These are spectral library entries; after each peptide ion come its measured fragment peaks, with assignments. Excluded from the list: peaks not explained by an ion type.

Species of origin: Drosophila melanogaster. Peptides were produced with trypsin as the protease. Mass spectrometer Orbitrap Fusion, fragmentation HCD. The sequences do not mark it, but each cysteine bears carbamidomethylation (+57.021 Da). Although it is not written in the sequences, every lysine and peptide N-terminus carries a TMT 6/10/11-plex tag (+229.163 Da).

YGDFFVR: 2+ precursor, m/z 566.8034
> 112.087 8 imm(R-NH3)
> 120.081 100 imm(F)
> 136.076 12 imm(Y)
> 158.092 14 y1-NH3
> 175.119 79 y1
> 219.149 10 int FV-CO
> 230.170 34 cleaved tag
> 247.144 4 int FV
> 257.161 16 y2-NH3
> 267.149 10 int FF-CO
> 274.187 6 y2
> 295.143 10 int FF
> 320.124 11 int GDF
> 365.239 8 a1
> 393.233 8 b1
> 404.228 9 y3-NH3
> 421.255 4 y3
> 450.255 4 b2
> 551.296 5 y4-NH3
> 684.354 14 a4
> 712.350 64 b4
> 740.373 17 y6
> 831.422 28 a5
> 859.417 28 b5
How sure: 0.98

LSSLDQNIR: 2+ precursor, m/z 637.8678
> 112.087 9 imm(R-NH3)
> 158.092 16 y1-NH3
> 175.119 52 y1
> 230.170 100 cleaved tag
> 244.093 10 int DQ
> 315.259 17 a1
> 343.253 26 b1
> 385.219 8 y3-NH3
> 430.287 9 b2
> 512.294 6 y4-H2O
> 517.318 24 b3
> 530.304 46 y4
> 602.407 8 a4
> 630.402 17 b4
> 745.429 44 b5
> 845.448 8 y7
> 873.487 18 b6
> 987.530 12 b7
How sure: 0.99

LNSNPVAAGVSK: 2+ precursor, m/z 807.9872
> 230.170 100 cleaved tag
> 315.259 22 a1
> 343.253 31 b1
> 376.275 19 y1
> 457.297 26 b2
> 463.307 31 y2
> 516.333 13 a3
> 544.329 23 b3
> 562.376 6 y3
> 619.396 37 y4
> 630.376 18 a4
> 640.360 6 b4-H2O
> 658.371 66 b4
> 690.433 31 y5
> 755.426 13 b5
> 761.471 44 y6
> 799.461 29 precursor-NH3++
> 826.499 11 a6
> 854.492 22 b6
> 897.535 6 a7
> 925.531 25 b7
> 957.592 52 y8
> 996.565 12 b8
> 1053.588 15 b9
> 1071.631 13 y9
> 1152.655 10 b10
> 1272.710 11 y11
How sure: 0.90

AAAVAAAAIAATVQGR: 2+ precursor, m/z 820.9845
> 158.092 8 y1-NH3
> 175.119 26 y1
> 230.170 75 cleaved tag
> 232.140 9 y2
> 273.212 31 a1
> 285.156 11 int VQG
> 301.207 63 b1
> 343.172 9 y3-NH3
> 344.249 20 a2
> 360.198 8 y3
> 372.244 54 b2
> 415.286 19 a3
> 443.281 100 b3
> 514.355 13 a4
> 542.350 57 b4
> 613.387 50 b5
> 631.352 8 y6
> 684.423 38 b6
> 702.388 23 y7
> 755.460 36 b7
> 815.472 15 y8
> 826.498 64 b8
> 886.509 23 y9
> 939.583 16 b9
> 957.546 32 y10
> 1010.624 11 b10
> 1028.583 41 y11
> 1099.620 77 y12
> 1198.688 39 y13
> 1269.726 36 y14
> 1340.763 48 y15
How sure: 0.99

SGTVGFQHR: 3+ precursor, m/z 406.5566
> 110.071 60 imm(H)
> 120.081 83 imm(F)
> 158.092 10 y1-NH3
> 175.119 65 y1
> 230.169 49 cleaved tag
> 312.178 11 y2
> 317.202 13 b1
> 374.223 29 b2
> 423.209 18 y3-NH3
> 440.235 26 y3
> 447.276 46 a3
> 457.261 11 b3-H2O
> 475.271 100 b3
> 546.347 15 a4
> 574.341 11 b4
> 587.303 14 y4
> 627.304 11 y5-NH3
> 631.362 22 b5
> 644.325 43 y5
How sure: 0.99